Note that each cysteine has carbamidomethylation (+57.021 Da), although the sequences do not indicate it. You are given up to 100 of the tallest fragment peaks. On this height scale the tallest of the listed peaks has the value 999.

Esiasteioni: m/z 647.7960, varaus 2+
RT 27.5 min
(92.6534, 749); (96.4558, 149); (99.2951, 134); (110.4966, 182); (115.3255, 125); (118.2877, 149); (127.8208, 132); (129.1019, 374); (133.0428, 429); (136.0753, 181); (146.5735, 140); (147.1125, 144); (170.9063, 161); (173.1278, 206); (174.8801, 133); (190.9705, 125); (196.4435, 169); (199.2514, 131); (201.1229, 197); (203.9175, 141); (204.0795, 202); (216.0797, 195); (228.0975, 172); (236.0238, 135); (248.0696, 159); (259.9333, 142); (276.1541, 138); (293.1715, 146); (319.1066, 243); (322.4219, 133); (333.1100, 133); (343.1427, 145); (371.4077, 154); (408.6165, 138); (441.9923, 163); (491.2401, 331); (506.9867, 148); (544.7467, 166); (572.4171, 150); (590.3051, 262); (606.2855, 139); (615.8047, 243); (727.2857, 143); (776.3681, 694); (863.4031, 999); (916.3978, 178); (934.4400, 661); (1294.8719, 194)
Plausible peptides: {"LSCASGEVCGVR": "99%"}
Elemental formula: C50H87N17O19S2
Intensity explained: 38%
Bonds covered: 6 of 11
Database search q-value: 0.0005
Species: Sparus aurata
Measured neutral mass: 1293.577 Da
Peak labels: {"y_8": 863.4031, "y_7": 776.3681, "y_9": 934.4400, "imm. C(cam)": 133.0428, "y_4": 491.2401, "y_5": 590.3051, "internal SCA": 319.1066, "a_2": 173.1278, "b_2": 201.1229, "b_3-H2O": 343.1427}

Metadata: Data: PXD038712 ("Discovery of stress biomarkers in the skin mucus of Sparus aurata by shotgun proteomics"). Sample origin: Sparus aurata. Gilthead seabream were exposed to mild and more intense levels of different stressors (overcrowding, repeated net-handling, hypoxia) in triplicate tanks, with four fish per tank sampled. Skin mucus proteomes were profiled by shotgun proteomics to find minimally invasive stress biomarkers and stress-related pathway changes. Sample conditions: material: skin mucus; treatment: hypoxia. The protease here was trypsin. These spectra were measured on Q Exactive.